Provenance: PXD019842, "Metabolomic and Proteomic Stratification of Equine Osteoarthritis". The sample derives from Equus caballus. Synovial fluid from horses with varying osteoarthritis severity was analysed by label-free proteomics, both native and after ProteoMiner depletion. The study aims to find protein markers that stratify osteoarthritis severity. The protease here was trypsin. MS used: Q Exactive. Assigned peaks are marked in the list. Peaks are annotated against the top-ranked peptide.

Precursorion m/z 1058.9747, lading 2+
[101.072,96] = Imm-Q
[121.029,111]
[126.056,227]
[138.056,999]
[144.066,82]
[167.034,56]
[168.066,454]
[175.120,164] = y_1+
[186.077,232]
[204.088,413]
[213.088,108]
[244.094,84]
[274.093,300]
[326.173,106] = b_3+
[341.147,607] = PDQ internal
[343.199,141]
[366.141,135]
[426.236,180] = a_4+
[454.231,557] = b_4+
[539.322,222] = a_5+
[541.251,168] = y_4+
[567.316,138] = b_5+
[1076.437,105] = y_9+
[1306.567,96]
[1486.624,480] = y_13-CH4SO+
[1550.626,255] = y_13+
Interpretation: LPDQLPM(ox)TEFSEGDNHDR, probability 0.90
Mods: oxidation on M7 | Calculated mass: 2115.9167 Da | Explained intensity: 47% | Bonds covered: 6 of 17 | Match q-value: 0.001 | Order not fixed by the main ion series: L1-D3, P6-E9, F10-D14, N15-D17